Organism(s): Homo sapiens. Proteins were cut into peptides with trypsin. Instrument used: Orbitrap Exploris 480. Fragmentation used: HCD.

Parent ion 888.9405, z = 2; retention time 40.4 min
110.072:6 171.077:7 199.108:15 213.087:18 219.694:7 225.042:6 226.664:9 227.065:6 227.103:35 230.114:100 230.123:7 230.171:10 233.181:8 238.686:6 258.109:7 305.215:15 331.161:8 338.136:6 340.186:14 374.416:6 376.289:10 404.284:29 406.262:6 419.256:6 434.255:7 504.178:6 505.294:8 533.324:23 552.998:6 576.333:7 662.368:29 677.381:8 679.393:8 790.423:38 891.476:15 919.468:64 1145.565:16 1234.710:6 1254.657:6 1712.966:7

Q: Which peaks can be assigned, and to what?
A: 230.114 -> y2 +PN, 331.161 -> y3 +T, 404.284 -> b1 +[+304.2071]-V, 533.324 -> b2 +E, 662.368 -> b3 +E, 790.423 -> b4 +Q, 919.468 -> b5 +E, 1145.565 -> b7 +PE, 213.087 -> y2-17, 376.289 -> a1, 891.476 -> a5, 199.108 -> int(TP), 227.103 -> int(EP), 258.109 -> int(EQ), 340.186 -> int(PEL), 305.215 -> cleaved tag

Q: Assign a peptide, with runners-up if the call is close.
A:
  [+304.2071]-VEEQEPELTSTPN, probability 99%